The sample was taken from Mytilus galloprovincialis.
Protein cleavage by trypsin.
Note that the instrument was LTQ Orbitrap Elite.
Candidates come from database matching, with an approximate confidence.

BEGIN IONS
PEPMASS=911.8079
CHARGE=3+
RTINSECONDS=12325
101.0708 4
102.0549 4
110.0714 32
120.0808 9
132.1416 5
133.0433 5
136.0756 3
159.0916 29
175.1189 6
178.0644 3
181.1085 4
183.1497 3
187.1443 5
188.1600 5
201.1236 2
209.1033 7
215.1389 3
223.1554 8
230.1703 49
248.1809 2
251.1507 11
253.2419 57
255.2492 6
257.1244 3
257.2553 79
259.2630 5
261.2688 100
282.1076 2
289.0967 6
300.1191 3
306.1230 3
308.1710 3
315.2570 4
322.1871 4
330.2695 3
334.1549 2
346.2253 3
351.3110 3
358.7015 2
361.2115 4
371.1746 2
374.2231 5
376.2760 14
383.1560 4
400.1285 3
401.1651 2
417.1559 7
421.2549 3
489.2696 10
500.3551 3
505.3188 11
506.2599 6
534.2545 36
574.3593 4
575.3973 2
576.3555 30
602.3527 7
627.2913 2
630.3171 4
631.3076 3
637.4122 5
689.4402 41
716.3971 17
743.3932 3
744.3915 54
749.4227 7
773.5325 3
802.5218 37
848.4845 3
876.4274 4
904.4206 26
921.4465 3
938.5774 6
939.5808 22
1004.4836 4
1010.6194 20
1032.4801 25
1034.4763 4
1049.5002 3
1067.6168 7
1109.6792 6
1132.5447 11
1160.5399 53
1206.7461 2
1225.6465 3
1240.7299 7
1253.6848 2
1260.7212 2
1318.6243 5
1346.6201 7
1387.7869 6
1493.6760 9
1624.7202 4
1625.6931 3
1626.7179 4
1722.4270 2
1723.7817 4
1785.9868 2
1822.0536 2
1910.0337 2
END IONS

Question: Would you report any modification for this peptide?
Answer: Yes, list a TMT 6/10/11-plex tag on the N-terminus, carbamidomethylation on C3, carbamidomethylation on C6 and a TMT 6/10/11-plex tag on K19.

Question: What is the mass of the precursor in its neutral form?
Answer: That works out to 2732.402 Da: (m/z − 1.00728) × 3.

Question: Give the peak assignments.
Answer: 376.2760 = y1, 505.3188 = y2, 576.3555 = y3, 689.4402 = y4, 802.5218 = y5, 939.5808 = y6, 1010.6194 = y7, 1109.6792 = y8, 1240.7299 = y9, 1387.7869 = y10, 374.2231 = b2, 534.2545 = b3, 631.3076 = b4, 744.3915 = b5, 904.4206 = b6, 1032.4801 = b7, 1160.5399 = b8, 1346.6201 = b9, 1493.6760 = b10, 1624.7202 = b11, 1723.7817 = b12, 346.2253 = a2, 506.2599 = a3, 716.3971 = a5, 876.4274 = a6, 1004.4836 = a7, 1132.5447 = a8, 1318.6243 = a9, 181.1085 = AH-CO internal, 209.1033 = AH internal, 223.1554 = HL-CO internal, 251.1507 = HL internal, 257.1244 = QQ internal, 289.0967 = C[+57.0215]Q internal, 308.1710 = VAH internal, 322.1871 = AHL internal, 334.1549 = WF internal, 371.1746 = C[+57.0215]PI internal, 417.1559 = C[+57.0215]QQ internal, 421.2549 = VAHL internal, 627.2913 = PIC[+57.0215]QQ internal, 101.0708 = Q immonium, 102.0549 = E immonium, 110.0714 = H immonium, 120.0808 = F immonium, 133.0433 = C(cam) immonium, 159.0916 = W immonium, 230.1703 = tag ion

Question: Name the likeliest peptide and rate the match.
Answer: [+229.1629]-GSC[+57.0215]PIC[+57.0215]QQWFMVAHLLAEK[+229.1629]
Estimated confidence: almost certain, 99%

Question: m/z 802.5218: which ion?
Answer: Assignment for m/z 802.5218: y5, i.e. the last 5 residues (LLAEK), charge 1+.

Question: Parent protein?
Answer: CLIC N-terminal domain-containing protein (MGAL_10B092320A, A0A8B6C045), residues 33 to 51; it is shared, with other genes numbering 1.